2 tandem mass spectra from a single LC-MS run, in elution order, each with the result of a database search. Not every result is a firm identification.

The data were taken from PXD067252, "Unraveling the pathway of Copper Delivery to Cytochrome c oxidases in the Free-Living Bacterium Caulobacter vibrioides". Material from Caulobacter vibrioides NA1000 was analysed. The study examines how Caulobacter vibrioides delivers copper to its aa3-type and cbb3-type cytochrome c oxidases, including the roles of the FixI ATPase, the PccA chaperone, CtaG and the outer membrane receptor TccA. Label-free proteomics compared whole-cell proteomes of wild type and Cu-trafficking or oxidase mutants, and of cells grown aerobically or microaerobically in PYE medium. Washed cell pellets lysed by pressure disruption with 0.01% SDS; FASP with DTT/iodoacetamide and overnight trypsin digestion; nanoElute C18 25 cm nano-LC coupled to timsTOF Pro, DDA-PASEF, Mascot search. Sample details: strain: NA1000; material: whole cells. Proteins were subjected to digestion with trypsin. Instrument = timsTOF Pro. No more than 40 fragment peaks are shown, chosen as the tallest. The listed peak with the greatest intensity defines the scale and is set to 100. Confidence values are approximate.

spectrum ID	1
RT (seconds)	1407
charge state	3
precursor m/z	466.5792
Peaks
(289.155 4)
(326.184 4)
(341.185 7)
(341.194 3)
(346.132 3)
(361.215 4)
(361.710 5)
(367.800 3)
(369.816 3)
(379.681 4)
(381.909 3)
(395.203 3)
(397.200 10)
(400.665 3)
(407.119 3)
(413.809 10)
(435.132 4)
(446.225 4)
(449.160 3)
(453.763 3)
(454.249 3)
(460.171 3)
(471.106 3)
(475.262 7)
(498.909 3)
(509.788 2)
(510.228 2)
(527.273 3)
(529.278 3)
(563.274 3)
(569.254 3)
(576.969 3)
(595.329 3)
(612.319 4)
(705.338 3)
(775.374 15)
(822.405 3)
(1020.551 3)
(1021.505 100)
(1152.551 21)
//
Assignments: no ion series assigned
Likeliest peptide: no confident match
Neutral mass: 1396.716 Da

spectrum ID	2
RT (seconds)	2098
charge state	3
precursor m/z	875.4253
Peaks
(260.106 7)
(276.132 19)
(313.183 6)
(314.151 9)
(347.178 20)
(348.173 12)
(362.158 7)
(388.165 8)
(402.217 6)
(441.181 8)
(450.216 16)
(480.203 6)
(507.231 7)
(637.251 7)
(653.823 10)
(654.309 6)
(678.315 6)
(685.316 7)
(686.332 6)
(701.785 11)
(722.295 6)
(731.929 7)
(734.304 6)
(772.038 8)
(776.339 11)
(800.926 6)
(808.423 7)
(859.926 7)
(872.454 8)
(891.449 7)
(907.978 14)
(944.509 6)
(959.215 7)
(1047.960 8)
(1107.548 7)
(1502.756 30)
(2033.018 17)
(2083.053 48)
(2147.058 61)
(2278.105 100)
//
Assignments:
- 260.11: internal AMG
- 276.13: b3
- 347.18: b4
- 653.82: y13++
- 808.42: y16++
- 872.45: y17++
- 907.98: y18++
- 1502.76: y15
- 2033.02: y20
- 2083.05: y22-CH4SO
- 2147.06: y22
- 2278.11: y23
Likeliest peptide: GAFAMGGM(ox)AAQIPVKGDEAANNAAFAK [fair]; GAFAM(ox)GGMAAQIPVKGDEAANNAAFAK [speculative]
Neutral mass: 2623.254 Da